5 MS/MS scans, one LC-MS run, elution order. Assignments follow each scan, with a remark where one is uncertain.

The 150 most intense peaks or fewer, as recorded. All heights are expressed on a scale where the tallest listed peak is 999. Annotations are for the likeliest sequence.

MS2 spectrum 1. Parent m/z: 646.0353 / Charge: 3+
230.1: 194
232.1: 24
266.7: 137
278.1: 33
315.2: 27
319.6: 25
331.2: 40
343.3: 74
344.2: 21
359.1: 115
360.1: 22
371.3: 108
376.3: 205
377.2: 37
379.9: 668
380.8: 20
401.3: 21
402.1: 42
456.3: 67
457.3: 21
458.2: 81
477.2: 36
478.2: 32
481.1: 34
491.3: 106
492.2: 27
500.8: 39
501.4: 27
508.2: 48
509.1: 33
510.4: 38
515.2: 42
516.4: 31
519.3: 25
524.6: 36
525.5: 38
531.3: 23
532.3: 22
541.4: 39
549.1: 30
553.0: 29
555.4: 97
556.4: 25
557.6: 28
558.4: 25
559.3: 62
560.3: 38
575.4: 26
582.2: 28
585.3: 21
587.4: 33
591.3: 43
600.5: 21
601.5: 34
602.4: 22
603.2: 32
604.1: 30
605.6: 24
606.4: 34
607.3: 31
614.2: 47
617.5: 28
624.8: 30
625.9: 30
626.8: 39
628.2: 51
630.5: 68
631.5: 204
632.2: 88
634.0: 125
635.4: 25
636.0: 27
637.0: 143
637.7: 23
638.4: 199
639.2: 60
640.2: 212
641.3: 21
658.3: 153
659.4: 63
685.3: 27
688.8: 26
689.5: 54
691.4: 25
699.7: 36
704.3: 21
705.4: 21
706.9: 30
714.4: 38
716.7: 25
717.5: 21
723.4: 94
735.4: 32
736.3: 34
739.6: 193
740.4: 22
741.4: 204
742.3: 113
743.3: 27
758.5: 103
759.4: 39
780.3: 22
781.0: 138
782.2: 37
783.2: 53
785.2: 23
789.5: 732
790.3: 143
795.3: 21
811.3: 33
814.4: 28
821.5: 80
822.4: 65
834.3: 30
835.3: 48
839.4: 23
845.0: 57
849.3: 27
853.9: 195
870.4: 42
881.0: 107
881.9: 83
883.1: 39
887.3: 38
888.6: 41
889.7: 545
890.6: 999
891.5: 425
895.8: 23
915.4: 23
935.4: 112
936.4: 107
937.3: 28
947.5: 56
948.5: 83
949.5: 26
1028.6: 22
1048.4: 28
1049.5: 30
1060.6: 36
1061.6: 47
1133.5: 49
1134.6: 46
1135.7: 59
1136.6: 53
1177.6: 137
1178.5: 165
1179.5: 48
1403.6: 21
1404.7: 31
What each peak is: 376.3 is y1, 266.7 is y2^2, 758.5 is y4, 379.9 is y4^2, 789.5 is y11^2, 359.1 is b1, 458.2 is b2, 559.3 is b3, 658.3 is b4, 821.5 is b5, 1049.5 is b7, 1178.5 is b8, 638.4 is b9^2, 1404.7 is b10, 781.0 is b11^2, 741.4 is y4-17, 360.1 is b1 iso1, 377.2 is y1 iso1, 659.4 is b4 iso1, 742.3 is y4-17 iso1, 759.4 is y4 iso1, 1179.5 is b8 iso1
Candidates, best first: {"[TMT6plex]-EVTVYN[Deamidated]LEPERK[TMT6plex]": 0.85}
PTMs: a TMT 6/10/11-plex tag on the N-terminus, deamidation on N6 and a TMT 6/10/11-plex tag on K12 | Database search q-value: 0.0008

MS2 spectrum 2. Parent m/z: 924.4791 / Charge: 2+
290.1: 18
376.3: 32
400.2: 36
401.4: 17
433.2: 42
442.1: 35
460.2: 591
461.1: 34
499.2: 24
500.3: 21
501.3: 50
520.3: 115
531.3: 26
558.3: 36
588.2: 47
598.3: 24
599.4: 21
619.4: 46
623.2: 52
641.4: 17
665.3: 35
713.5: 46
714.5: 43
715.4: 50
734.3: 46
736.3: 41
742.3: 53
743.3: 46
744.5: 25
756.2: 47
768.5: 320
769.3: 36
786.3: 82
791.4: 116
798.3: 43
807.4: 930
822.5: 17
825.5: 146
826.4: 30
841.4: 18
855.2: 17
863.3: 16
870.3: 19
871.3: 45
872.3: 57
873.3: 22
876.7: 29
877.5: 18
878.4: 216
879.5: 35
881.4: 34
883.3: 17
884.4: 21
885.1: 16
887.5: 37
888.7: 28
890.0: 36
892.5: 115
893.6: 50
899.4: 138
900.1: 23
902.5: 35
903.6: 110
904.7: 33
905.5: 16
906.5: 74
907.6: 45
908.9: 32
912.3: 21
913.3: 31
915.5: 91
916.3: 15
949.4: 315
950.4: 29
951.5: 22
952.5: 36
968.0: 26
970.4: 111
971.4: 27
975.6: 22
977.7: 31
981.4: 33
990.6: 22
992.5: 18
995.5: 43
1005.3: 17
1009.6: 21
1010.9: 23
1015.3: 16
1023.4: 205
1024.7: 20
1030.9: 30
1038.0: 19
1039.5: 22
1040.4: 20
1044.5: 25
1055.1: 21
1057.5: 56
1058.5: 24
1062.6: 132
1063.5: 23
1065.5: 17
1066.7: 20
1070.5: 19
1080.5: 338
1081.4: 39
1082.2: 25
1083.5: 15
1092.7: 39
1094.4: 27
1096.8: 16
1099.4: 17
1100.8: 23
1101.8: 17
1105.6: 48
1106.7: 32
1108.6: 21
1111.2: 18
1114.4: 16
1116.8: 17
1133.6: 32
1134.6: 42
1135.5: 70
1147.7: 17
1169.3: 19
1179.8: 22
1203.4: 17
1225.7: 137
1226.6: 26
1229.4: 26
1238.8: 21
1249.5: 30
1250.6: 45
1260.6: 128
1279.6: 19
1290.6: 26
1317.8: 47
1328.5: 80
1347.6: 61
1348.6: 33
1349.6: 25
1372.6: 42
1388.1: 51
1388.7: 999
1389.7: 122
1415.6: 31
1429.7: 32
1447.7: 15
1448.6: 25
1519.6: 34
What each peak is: 376.3 is y1, 433.2 is y2, 520.3 is y3, 619.4 is y4, 734.3 is y5, 791.4 is y6, 878.4 is y7, 949.4 is y8, 1062.6 is y9, 1225.7 is y10, 1372.6 is y11, 1429.7 is y12, 807.4 is y14^2, 623.2 is b6, 786.3 is b7, 899.4 is b8, 970.4 is b9, 1057.5 is b10, 1114.4 is b11, 1328.5 is b13, 1415.6 is b14, 1044.5 is y9-18, 881.4 is b8-18, 952.5 is b9-18, 1039.5 is b10-18, 915.5 is prec-18^2, 879.5 is y7 iso1, 950.4 is y8 iso1, 971.4 is b9 iso1, 1058.5 is b10 iso1, 1063.5 is y9 iso1, 1226.6 is y10 iso1
Candidates, best first: {"YAPSGFYIASGDVSGK[TMT6plex]": 0.90}
PTMs: a TMT 6/10/11-plex tag on K16 | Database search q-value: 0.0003

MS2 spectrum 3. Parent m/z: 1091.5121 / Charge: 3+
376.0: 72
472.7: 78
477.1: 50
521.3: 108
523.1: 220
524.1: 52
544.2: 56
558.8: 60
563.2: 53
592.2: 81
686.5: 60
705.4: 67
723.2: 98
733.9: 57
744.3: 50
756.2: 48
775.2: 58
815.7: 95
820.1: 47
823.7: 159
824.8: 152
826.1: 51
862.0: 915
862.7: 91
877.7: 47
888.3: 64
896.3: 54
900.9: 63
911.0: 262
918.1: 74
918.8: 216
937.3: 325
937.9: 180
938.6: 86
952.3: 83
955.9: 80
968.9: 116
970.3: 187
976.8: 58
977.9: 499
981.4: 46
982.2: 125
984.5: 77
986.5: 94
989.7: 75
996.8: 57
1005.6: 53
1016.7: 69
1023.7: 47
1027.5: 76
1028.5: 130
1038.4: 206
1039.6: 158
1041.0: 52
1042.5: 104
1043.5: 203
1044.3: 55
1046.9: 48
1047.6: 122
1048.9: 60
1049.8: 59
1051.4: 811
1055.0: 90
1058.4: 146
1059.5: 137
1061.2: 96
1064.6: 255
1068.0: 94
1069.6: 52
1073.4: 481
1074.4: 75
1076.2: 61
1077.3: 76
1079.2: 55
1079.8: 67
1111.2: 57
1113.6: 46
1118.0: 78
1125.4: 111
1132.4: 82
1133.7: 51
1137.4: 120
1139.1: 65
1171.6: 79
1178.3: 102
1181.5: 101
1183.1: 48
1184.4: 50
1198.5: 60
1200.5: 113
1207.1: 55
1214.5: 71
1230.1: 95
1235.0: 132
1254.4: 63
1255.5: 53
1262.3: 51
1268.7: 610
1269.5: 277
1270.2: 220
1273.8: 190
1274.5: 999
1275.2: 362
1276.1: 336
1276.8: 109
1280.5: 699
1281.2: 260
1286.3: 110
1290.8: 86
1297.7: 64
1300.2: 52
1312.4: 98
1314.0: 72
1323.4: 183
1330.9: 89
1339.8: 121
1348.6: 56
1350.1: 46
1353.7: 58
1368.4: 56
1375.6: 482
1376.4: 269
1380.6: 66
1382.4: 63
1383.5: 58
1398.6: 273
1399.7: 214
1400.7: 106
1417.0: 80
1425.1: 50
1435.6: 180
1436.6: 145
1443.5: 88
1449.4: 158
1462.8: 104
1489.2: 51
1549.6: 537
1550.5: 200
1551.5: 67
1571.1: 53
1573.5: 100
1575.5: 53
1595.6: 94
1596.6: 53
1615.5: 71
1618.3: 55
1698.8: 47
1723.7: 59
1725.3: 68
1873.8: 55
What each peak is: 477.1 is y2, 981.4 is y6, 1038.4 is y7, 1125.4 is y8, 1398.6 is y10, 862.0 is y13^2, 1113.6 is y17^2, 1178.3 is y18^2, 1235.0 is y19^2, 705.4 is b4, 1047.6 is b7, 1435.6 is b10, 937.9 is b14^2, 1118.0 is b17^2, 1449.4 is b23^2, 1380.6 is y10-18, 1462.8 is y23-18^2, 1137.4 is b18-18^2, 1039.6 is y7 iso1, 1399.7 is y10 iso1, 1436.6 is b10 iso1
Candidates, best first: {"[TMT6plex]-TC[Carbamidomethyl]VDVNEC[Carbamidomethyl]DLN[Deamidated]PNIC[Carbamidomethyl]LSGTC[Carbamidomethyl]ENTK[TMT6plex]": 0.25, "[TMT6plex]-TC[Carbamidomethyl]VDVNEC[Carbamidomethyl]DLNPNIC[Carbamidomethyl]LSGTC[Carbamidomethyl]ENTK[TMT6plex] selected as M+1": 0.20, "[TMT6plex]-TC[Carbamidomethyl]VDVN[Deamidated]EC[Carbamidomethyl]DLNPNIC[Carbamidomethyl]LSGTC[Carbamidomethyl]ENTK[TMT6plex]": 0.10, "[TMT6plex]-TC[Carbamidomethyl]VDVNEC[Carbamidomethyl]DLNPNIC[Carbamidomethyl]LSGTC[Carbamidomethyl]EN[Deamidated]TK[TMT6plex]": 0.05}

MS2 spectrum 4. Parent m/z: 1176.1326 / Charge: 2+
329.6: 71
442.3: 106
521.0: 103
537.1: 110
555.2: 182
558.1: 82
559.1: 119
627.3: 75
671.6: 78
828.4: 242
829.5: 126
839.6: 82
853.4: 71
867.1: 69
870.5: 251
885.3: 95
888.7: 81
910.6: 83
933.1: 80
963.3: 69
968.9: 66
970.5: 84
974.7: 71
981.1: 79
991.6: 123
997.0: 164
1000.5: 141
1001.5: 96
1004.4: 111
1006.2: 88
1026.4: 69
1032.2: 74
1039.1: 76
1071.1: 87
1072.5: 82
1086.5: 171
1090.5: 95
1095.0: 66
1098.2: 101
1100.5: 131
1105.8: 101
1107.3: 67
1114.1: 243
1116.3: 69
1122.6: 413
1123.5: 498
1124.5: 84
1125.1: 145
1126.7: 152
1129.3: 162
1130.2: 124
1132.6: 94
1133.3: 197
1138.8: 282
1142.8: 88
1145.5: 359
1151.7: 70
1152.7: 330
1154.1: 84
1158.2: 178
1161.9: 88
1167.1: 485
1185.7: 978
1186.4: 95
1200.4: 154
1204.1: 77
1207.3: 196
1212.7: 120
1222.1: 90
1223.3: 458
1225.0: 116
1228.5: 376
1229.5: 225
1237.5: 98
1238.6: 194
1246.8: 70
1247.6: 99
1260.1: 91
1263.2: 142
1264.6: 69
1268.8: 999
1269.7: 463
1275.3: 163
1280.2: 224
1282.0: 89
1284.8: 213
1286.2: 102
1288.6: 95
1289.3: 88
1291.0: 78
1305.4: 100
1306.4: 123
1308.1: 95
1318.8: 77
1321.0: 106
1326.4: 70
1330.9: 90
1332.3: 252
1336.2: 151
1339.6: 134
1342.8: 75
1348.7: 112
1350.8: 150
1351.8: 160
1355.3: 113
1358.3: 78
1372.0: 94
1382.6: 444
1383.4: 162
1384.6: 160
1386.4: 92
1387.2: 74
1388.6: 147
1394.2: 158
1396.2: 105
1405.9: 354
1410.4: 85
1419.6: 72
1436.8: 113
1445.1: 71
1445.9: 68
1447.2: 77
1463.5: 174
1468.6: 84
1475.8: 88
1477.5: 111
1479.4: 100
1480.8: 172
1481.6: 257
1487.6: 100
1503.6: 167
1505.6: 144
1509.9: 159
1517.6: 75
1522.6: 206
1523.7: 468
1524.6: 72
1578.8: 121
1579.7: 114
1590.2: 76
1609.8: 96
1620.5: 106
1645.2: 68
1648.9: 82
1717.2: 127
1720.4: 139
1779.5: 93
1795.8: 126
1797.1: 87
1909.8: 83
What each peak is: 558.1 is y5, 671.6 is y6, 870.5 is y8, 1122.6 is y10, 1237.5 is y11, 1350.8 is y12, 1522.6 is y14, 1795.8 is y17, 442.3 is b2, 555.2 is b3, 828.4 is b6, 885.3 is b7, 1000.5 is b8, 1228.5 is b10, 1480.8 is b12, 1032.2 is b18^2, 853.4 is y8-17, 829.5 is b6 iso1, 1001.5 is b8 iso1, 1229.5 is b10 iso1, 1351.8 is y12 iso1
Candidates, best first: {"[TMT6plex]-IVITGDGDIDHDQALAQAIR selected as M+1": 0.90}
PTMs: a TMT 6/10/11-plex tag on the N-terminus

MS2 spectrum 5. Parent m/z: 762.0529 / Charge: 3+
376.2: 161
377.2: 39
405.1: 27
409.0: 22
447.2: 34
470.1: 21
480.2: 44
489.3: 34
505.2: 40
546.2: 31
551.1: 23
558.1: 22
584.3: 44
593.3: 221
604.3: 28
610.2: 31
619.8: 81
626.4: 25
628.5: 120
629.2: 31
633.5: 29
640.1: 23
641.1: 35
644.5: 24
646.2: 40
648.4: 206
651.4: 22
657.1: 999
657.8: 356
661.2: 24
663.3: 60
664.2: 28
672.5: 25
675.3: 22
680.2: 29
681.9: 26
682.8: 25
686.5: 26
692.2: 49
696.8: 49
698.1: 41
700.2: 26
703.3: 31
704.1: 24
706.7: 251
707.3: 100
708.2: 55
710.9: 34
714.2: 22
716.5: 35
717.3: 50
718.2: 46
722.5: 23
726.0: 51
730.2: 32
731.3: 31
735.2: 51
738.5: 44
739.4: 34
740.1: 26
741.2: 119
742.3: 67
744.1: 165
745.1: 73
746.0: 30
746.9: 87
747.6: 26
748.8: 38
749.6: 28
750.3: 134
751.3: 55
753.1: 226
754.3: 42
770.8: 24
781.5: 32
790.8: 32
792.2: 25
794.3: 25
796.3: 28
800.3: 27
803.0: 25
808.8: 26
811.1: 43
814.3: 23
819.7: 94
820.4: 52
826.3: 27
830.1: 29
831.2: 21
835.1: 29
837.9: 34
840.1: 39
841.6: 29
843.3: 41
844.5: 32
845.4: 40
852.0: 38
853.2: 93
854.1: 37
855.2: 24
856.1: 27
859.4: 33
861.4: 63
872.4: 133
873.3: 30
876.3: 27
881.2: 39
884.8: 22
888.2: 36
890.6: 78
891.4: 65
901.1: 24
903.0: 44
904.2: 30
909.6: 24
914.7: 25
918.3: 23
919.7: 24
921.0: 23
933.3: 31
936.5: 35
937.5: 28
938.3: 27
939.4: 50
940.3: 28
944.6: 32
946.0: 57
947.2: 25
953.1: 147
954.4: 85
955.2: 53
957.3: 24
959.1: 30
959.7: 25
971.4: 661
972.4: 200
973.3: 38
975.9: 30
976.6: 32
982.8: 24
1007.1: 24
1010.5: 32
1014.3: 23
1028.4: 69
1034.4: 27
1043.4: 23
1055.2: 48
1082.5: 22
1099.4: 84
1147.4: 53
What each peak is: 376.2 is y1, 505.2 is y2, 663.3 is y4, 794.3 is y5, 593.3 is y8^2, 628.5 is y9^2, 657.1 is y10^2, 706.7 is y11^2, 819.7 is y13^2, 646.2 is b6, 872.4 is b8, 971.4 is b9, 1028.4 is b10, 1099.4 is b11, 619.8 is y9-18^2, 648.4 is y10-18^2, 741.2 is b7-18, 377.2 is y1 iso1, 742.3 is b7-18 iso1, 873.3 is b8 iso1, 972.4 is b9 iso1
Candidates, best first: {"DSNTDILLVGAPMYMGTEK[TMT6plex]": 0.90}
PTMs: a TMT 6/10/11-plex tag on K19 | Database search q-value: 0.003

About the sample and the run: Origin (species): Homo sapiens. Enzyme used for proteolysis: trypsin. Fragmentation was carried out by CID, with Orbitrap Fusion as the instrument. Fragments were measured at unit resolution, so match them within 0.5 m/z.